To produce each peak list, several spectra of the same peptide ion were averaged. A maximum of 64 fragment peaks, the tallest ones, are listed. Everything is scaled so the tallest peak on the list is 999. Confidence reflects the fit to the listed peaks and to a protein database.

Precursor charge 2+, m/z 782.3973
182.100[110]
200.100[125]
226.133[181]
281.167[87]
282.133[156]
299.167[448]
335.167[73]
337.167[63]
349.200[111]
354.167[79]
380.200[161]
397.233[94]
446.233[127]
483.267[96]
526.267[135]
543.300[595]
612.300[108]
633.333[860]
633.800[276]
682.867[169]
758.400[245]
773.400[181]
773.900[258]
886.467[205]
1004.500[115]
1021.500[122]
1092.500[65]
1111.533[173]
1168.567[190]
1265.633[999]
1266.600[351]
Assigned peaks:
446.233 y4
543.300 y5 +P
758.400 y7 +SQ
886.467 y8 +Q
1111.533 y10 +PQ
1168.567 y11 +G
1265.633 y12 +P
633.333 y12^2
682.867 y13^2 +V
200.100 b2 +QA
299.167 b3 +V
1021.500 b10
526.267 y5-17
281.167 b3-18
1004.500 b10-17
773.400 parent-18^2
773.900 parent-17^2
380.200 internal PGPQ
Peptide: QAVPGPQQSQPPSSR, confident, 99%
Mods: none | Chemical formula: C65H106N22O23 | Calculated monoisotopic mass: 1562.7801 Da | Explained intensity: 75% | Bond coverage: 8 of 14 | Protein match: Protein bassoon (Bsn, O88778) | Order not shown by the fragments: Q1-A2, P6-Q7, S9-Q10, P12-R15

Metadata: The sample comes from Rattus norvegicus. The method of fragmentation was CID.